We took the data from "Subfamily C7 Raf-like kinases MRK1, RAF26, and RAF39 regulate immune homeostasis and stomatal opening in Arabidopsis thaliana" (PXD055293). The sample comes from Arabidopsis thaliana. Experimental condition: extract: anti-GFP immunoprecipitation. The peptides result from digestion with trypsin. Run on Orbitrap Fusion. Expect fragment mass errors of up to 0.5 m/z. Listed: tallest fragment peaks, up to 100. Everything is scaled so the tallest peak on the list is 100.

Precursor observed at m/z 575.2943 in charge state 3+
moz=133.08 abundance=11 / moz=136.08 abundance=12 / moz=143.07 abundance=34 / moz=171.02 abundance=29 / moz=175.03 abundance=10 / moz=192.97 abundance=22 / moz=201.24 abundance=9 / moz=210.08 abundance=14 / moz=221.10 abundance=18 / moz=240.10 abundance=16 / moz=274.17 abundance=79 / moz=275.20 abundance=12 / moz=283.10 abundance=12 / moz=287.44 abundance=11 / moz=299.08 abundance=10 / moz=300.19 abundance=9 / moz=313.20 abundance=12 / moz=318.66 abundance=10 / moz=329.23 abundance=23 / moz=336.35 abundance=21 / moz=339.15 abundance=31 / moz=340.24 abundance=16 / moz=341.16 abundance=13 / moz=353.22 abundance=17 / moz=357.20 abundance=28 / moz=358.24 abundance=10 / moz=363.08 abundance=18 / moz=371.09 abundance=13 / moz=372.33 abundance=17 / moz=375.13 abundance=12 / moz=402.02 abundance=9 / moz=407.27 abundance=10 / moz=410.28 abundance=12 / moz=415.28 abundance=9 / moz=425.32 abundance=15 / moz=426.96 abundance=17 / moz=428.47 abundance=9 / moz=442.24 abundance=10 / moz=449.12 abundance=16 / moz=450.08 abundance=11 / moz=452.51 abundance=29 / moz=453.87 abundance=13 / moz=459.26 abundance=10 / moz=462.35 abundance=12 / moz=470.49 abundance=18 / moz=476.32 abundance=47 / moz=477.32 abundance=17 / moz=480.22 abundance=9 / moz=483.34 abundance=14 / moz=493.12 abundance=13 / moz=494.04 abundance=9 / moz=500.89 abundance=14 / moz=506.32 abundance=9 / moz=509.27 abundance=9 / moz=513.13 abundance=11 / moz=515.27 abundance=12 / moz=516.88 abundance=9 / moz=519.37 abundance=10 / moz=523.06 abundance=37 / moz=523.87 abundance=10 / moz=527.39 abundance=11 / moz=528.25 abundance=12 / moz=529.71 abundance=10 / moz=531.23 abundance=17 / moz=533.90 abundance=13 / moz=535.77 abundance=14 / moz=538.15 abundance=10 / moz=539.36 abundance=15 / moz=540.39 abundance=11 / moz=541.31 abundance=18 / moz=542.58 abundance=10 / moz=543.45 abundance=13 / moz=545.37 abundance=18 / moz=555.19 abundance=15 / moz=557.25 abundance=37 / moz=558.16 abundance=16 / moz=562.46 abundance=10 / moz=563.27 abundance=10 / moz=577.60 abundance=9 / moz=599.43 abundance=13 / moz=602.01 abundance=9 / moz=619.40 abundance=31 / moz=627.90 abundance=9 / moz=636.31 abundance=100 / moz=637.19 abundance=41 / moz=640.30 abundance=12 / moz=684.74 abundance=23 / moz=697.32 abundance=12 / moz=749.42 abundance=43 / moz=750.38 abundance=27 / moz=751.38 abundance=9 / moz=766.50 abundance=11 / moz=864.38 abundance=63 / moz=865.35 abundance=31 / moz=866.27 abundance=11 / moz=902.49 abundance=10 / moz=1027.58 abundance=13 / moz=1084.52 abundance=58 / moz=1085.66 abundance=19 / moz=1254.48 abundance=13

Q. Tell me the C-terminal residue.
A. Arginine [R].

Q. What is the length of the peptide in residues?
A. Its length is 16 residues.

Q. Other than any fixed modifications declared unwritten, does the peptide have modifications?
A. Yes, it is modified: carbamidomethylation on C12.

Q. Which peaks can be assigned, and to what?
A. y1 = 175.03, y2 = 274.17, y4 = 476.32, y5 = 636.31, y6 = 749.42, y7 = 864.38, y9 = 1084.52, y10++ = 599.43, y11++ = 627.90, b4 = 357.20, b6 = 527.39, y4-NH3 = 459.26, b4-H2O = 339.15, a2 = 143.07, a4 = 329.23, immonium Y = 136.08, b4 13C = 358.24, y4 13C = 477.32, y5 13C = 637.19, y6 13C = 750.38, y7 13C = 865.35, y9 13C = 1085.66

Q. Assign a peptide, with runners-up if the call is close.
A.
* AVSVIGLGYDLC(+57.02)SDVR (99%)